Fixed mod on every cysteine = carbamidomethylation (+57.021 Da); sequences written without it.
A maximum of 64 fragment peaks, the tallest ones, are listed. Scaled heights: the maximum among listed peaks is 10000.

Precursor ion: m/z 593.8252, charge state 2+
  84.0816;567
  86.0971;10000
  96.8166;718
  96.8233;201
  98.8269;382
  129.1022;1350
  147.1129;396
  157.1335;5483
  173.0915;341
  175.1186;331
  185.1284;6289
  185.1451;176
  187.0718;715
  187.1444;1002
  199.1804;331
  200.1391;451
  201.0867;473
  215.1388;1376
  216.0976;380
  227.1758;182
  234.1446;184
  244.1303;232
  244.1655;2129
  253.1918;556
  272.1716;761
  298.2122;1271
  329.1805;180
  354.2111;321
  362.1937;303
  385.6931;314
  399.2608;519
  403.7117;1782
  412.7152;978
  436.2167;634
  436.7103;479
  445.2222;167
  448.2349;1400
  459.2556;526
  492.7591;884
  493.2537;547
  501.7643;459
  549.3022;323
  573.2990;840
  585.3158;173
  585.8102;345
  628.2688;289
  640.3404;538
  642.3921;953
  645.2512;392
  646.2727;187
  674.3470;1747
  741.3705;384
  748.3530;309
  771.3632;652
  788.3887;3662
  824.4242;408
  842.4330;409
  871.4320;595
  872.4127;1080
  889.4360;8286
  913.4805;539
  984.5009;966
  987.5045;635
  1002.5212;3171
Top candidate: AKETDPVLSAR
Match confidence: probable, 90%
Mods: none | Chemical formula: C50H87N15O18 | Error: +0.4 ppm | Share of listed intensity explained: 19% | Bonds covered: 5 of 10
Peak labels: 175.1186 = y1, 642.3921 = y6, 987.5045 = y9, 200.1391 = b2, 329.1805 = b3, 741.3705 = b7, 549.3022 = y10-H2O^2, 585.3158 = precursor-NH3^2, 84.0816 = K-NH3 immonium, 86.0971 = L/I immonium

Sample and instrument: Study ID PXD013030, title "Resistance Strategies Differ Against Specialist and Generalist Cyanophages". Recorded for this sample: organism: Synechococcus; treatment: uninfected. Protease: trypsin. Fragmentation was carried out by HCD, with Q Exactive as the instrument.